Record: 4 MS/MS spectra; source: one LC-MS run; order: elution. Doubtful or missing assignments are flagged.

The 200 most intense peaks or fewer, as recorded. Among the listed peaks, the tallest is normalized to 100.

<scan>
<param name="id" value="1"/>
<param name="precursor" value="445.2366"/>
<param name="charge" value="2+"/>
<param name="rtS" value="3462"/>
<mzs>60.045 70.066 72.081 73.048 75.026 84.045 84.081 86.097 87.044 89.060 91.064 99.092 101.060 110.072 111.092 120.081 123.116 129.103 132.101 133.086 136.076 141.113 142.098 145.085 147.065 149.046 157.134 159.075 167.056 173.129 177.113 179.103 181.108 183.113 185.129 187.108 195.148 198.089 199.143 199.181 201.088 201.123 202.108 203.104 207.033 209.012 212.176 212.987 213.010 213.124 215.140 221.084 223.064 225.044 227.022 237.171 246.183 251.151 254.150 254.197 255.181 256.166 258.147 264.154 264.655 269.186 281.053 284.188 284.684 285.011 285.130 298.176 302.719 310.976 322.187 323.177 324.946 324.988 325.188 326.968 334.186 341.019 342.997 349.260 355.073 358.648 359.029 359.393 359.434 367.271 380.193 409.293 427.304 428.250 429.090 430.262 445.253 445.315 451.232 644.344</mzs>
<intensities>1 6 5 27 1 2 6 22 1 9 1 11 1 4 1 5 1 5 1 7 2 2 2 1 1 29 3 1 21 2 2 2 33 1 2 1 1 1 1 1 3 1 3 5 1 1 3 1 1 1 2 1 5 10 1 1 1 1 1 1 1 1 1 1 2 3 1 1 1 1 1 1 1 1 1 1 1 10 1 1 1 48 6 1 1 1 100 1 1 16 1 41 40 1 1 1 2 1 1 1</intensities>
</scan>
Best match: no confident match

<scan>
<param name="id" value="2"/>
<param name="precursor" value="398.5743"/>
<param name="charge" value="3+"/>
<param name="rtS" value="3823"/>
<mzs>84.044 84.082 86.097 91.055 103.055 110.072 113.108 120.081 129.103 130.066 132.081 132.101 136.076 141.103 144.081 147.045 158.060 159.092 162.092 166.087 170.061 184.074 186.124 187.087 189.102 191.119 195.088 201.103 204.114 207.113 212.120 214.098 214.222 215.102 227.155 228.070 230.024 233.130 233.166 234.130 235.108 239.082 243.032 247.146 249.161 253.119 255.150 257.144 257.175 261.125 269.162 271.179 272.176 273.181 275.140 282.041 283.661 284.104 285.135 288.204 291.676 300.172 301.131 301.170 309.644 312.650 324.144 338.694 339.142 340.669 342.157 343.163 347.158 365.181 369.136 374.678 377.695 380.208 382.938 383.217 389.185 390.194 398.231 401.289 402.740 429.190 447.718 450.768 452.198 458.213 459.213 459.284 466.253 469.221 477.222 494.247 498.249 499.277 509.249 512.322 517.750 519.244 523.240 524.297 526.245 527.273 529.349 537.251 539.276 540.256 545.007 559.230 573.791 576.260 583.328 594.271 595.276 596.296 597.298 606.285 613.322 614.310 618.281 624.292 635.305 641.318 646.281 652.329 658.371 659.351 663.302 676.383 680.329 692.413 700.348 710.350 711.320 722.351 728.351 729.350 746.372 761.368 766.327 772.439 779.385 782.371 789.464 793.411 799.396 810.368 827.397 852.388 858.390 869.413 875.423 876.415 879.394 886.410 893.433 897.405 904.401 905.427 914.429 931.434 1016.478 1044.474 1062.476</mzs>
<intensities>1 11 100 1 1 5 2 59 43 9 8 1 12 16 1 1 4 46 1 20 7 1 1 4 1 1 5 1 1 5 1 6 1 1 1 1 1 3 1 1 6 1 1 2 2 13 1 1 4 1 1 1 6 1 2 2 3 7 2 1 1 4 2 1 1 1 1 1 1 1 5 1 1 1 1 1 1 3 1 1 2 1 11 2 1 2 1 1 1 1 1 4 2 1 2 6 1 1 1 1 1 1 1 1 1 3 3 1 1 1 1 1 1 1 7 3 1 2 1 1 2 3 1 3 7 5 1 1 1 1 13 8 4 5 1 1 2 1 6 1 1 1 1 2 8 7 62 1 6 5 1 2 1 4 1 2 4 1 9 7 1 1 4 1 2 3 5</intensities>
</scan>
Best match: IYKPYQIRI, high, 99%
Precursor mass error: +3.5 ppm
Explained intensity: 29%
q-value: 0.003
Source protein: Type 2 lactosamine alpha-2,3-sialyltransferase (ST3GAL6, Q9Y274)
Fragment assignments: 84.044: Q-17 immonium | 84.082: K-17 immonium | 86.097: L/I immonium | 132.101: y1 | 136.076: Y immonium | 249.161: a2 | 271.179: y2-17 | 288.204: y2 | 389.185: internal PYQ | 401.289: y3 | 450.768: y7-17^2 | 459.284: y7^2 | 512.322: y4-17 | 529.349: y4 | 658.371: internal PYQIR | 692.413: y5 | 772.439: y6-17 | 789.464: y6

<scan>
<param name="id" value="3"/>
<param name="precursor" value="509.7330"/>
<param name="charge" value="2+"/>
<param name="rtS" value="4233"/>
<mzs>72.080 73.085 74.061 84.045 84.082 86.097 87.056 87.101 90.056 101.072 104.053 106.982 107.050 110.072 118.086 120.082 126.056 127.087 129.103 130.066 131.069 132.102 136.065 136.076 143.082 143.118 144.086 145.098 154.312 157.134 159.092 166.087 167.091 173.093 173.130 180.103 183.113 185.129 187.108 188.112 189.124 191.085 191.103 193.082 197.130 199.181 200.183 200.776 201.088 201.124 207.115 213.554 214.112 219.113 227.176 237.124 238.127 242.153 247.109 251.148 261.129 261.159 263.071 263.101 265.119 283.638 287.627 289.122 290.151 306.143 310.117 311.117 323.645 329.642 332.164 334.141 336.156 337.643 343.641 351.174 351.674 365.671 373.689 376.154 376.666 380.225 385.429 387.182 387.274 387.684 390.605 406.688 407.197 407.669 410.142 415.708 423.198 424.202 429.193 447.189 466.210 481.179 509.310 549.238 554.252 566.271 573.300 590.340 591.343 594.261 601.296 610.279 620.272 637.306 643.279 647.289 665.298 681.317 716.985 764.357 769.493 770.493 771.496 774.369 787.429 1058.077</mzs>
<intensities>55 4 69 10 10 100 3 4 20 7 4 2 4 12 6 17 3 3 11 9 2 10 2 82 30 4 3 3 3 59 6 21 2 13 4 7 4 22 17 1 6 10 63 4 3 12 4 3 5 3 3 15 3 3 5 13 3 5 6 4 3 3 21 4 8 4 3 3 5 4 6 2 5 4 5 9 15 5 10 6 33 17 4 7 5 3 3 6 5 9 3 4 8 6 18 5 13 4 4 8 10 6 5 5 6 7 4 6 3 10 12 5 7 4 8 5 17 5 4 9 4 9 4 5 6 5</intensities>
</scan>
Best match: ALM[Oxidation]DFAYTA, high, 98%
Precursor mass error: +3.6 ppm
Explained intensity: 45%
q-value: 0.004
Source protein: Zinc finger and BTB domain-containing protein 7A (ZBTB7A, O95365)
Fragment assignments: 74.061: T immonium | 86.097: L/I immonium | 87.101: L/I immonium iso1 | 90.056: y1 | 104.053: M immonium | 120.082: F immonium | 136.076: Y immonium | 157.134: a2 | 173.093: y2-18 | 185.129: b2 | 191.103: y2 | 332.164: b3 | 334.141: internal DFA | 336.156: y3-18 | 376.154: internal LM[Oxidation]D | 407.197: y4-18 | 410.142: internal M[Oxidation]DF | 447.189: b4 | 481.179: internal M[Oxidation]DFA | 594.261: b5 | 601.296: b6-64 | 637.306: a6 | 647.289: b6-18 | 665.298: b6

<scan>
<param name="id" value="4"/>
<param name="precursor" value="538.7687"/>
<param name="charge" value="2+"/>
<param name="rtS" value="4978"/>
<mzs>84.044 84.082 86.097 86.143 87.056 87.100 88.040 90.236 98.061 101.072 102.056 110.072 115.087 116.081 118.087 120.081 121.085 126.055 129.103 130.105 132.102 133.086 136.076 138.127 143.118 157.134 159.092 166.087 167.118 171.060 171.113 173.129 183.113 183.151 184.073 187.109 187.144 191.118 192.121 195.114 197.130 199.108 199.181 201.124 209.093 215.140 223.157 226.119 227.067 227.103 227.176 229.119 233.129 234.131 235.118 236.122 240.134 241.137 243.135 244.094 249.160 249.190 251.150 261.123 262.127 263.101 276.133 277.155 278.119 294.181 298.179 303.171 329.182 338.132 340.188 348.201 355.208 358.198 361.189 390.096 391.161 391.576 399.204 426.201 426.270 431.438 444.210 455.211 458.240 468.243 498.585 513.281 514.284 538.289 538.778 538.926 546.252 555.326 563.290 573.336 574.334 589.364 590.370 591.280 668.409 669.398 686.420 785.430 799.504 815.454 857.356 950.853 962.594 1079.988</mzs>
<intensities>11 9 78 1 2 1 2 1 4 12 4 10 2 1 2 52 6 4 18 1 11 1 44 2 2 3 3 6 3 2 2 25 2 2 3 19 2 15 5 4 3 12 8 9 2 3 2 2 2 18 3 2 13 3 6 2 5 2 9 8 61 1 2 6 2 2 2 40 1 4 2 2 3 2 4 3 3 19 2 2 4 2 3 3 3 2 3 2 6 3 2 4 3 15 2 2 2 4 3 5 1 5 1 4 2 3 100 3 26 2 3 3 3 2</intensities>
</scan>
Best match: SLQDFQPEL, fairly high, 90%
Precursor mass error: +4.0 ppm
Explained intensity: 30%
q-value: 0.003
Source protein: Pseudouridine-5'-phosphatase (PUDP, Q08623)
Fragment assignments: 84.044: E-18 immonium | 86.097: L/I immonium | 87.100: L/I immonium iso1 | 88.040: D immonium | 101.072: Q immonium | 102.056: E immonium | 120.081: F immonium | 121.085: F immonium iso1 | 132.102: y1 | 173.129: a2 | 183.113: b2-18 | 201.124: b2 | 243.135: y2-18 | 329.182: b3 | 340.188: y3-18 | 358.198: y3 | 391.161: internal QDF | 426.201: b4-18 | 444.210: b4 | 468.243: y4-18 | 591.280: b5

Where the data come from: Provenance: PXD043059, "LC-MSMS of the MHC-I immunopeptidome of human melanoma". The sample is from Homo sapiens. Sample conditions: extract: MHC class I immunoprecipitated peptides. No digest: the peptides were measured without adding a protease. Spectrometer: orbitrap.